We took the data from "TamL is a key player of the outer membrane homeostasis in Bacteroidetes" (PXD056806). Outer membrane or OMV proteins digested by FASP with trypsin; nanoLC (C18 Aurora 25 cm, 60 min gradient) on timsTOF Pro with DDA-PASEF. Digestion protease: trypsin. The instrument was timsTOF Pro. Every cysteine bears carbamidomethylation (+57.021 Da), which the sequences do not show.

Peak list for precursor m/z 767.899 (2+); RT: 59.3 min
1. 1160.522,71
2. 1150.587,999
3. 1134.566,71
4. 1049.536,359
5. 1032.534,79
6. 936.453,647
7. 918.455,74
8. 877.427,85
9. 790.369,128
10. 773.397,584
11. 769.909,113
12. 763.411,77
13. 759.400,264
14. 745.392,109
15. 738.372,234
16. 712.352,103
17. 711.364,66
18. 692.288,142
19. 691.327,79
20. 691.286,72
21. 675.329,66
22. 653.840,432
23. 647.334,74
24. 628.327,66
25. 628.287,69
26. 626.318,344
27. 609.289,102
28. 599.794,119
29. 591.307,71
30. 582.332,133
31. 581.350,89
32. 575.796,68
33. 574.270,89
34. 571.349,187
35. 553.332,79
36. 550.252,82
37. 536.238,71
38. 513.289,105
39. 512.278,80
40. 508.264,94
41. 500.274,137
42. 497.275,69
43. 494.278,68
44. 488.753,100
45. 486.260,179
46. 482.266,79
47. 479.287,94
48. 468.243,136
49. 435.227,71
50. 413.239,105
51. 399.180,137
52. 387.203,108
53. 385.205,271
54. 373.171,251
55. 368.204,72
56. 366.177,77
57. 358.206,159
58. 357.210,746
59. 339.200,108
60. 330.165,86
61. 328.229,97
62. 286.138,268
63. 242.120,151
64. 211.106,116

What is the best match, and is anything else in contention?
{"LDGVTLYFNHEVK": "99%"}

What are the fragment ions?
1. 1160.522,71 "?"
2. 1150.587,999 "y9"
3. 1134.566,71 "?"
4. 1049.536,359 "y8"
5. 1032.534,79 "?"
6. 936.453,647 "y7"
7. 918.455,74 "y7-H2O"
8. 877.427,85 "?"
9. 790.369,128 "?"
10. 773.397,584 "y6"
11. 769.909,113 "?"
12. 763.411,77 "?"
13. 759.400,264 "?"
14. 745.392,109 "?"
15. 738.372,234 "?"
16. 712.352,103 "?"
17. 711.364,66 "y12++"
18. 692.288,142 "?"
19. 691.327,79 "?"
20. 691.286,72 "?"
21. 675.329,66 "?"
22. 653.840,432 "y11++"
23. 647.334,74 "?"
24. 628.327,66 "?"
25. 628.287,69 "?"
26. 626.318,344 "y5"
27. 609.289,102 "y5-NH3"
28. 599.794,119 "?"
29. 591.307,71 "?"
30. 582.332,133 "?"
31. 581.350,89 "?"
32. 575.796,68 "y9++"
33. 574.270,89 "?"
34. 571.349,187 "?"
35. 553.332,79 "?"
36. 550.252,82 "?"
37. 536.238,71 "?"
38. 513.289,105 "?"
39. 512.278,80 "y4"
40. 508.264,94 "?"
41. 500.274,137 "?"
42. 497.275,69 "?"
43. 494.278,68 "y4-H2O"
44. 488.753,100 "?"
45. 486.260,179 "b5"
46. 482.266,79 "?"
47. 479.287,94 "?"
48. 468.243,136 "b5-H2O"
49. 435.227,71 "?"
50. 413.239,105 "?"
51. 399.180,137 "?"
52. 387.203,108 "y6++"
53. 385.205,271 "b4"
54. 373.171,251 "internal DGVT"
55. 368.204,72 "?"
56. 366.177,77 "internal HEV"
57. 358.206,159 "?"
58. 357.210,746 "y3-H2O"
59. 339.200,108 "?"
60. 330.165,86 "?"
61. 328.229,97 "?"
62. 286.138,268 "b3"
63. 242.120,151 "?"
64. 211.106,116 "b2-H2O"

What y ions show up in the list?
y4, y5, y6, y7, y8, y9, y11 and y12.

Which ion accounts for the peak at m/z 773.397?
The annotation at m/z 773.397 is y6, which stands for the last 6 residues (FNHEVK), charge 1+.

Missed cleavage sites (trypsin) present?
Count: 0.

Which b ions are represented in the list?
b3, b4 and b5.